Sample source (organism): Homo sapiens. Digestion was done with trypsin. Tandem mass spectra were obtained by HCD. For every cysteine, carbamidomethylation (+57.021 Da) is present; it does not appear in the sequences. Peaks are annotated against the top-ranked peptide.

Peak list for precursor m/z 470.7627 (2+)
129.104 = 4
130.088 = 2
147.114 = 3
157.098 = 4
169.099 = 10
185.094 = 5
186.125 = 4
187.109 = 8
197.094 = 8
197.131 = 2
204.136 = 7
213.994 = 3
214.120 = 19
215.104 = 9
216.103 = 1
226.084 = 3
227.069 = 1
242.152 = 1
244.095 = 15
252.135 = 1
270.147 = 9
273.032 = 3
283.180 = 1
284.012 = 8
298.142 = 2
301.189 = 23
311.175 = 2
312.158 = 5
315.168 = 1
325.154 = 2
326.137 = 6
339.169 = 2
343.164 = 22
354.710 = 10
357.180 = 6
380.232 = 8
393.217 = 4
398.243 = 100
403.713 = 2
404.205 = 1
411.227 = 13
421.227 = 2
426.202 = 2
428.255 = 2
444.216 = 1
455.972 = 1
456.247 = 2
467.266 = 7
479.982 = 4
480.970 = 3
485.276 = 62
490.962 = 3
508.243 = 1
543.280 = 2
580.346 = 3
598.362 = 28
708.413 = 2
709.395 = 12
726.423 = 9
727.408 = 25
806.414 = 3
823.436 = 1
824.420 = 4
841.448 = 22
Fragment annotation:
- 147.114: y1 +K
- 204.136: y2 +G
- 301.189: y3 +P
- 398.243: y4 +P
- 485.276: y5 +S
- 598.362: y6 +L
- 727.408: y7 +Q(deam)
- 841.448: y8 +N
- 421.227: y8++
- 214.120: b2 +VN
- 343.164: b3 +Q(deam)
- 456.247: b4 +L
- 543.280: b5 +S
- 129.104: y1-H2O
- 130.088: y1-NH3
- 187.109: y2-NH3
- 283.180: y3-H2O
- 380.232: y4-H2O
- 467.266: y5-H2O
- 580.346: y6-H2O
- 709.395: y7-H2O
- 823.436: y8-H2O
- 824.420: y8-NH3
- 197.094: b2-NH3
- 325.154: b3-H2O
- 326.137: b3-NH3
- 186.125: a2
- 315.168: a3
- 428.255: a4
- 157.098: internal SP-CO
- 185.094: internal SP
- 244.095: internal NQ(deam)
- 252.135: internal PPG
- 339.169: internal SPPG
- 357.180: internal NQ(deam)L
- 444.216: internal NQ(deam)LS
Sequence: VNQ(deam)LSPPGK
ID confidence: 55%
Alternatives: VN(deam)QLSPPGK - 40%
These differ only in where the modification sits.
Species: Homo sapiens | Neutral mass: 939.511 Da